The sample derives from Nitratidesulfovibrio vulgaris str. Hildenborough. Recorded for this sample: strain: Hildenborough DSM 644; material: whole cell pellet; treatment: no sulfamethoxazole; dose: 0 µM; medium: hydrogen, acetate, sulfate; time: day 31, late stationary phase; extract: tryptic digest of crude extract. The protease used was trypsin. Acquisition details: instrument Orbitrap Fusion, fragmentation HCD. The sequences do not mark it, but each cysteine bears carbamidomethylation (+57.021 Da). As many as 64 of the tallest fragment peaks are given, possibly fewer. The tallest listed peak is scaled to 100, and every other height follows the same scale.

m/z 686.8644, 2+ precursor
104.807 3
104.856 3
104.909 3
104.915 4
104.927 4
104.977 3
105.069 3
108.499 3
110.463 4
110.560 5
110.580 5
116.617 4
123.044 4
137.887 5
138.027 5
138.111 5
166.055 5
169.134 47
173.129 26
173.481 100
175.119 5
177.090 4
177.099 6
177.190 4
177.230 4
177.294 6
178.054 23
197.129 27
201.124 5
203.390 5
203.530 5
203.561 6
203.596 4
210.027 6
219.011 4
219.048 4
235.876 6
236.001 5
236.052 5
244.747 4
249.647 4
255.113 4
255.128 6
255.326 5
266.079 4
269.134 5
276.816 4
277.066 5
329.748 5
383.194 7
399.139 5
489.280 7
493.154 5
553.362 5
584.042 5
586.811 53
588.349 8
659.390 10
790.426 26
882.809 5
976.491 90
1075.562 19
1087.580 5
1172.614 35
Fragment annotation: 175.12 -> y1 +R, 489.28 -> y4 +NIS, 588.35 -> y5 +V, 659.39 -> y6 +A, 790.43 -> y7 +M, 976.49 -> y9 +GE, 1075.56 -> y10 +V, 1172.61 -> y11 +P, 586.81 -> y11++, 201.12 -> b2 +TV, 173.13 -> a2, 169.13 -> int(VP-CO), 197.13 -> int(VP), 383.19 -> int(PVGE)
Best candidate: TVPVGEMAVNISR
P(correct): 0.99
Next best: none found
Modifications: none | Chemical formula: C58H101N17O19S | Share of listed intensity explained: 52% | Bonds covered: 8 of 12 | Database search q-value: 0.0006 | Source protein: Uncharacterized protein (DVU_0410, Q72F08) | Protein's organism: Nitratidesulfovibrio vulgaris | Order not shown by the fragments: T1-V2, G5-E6, N10-S12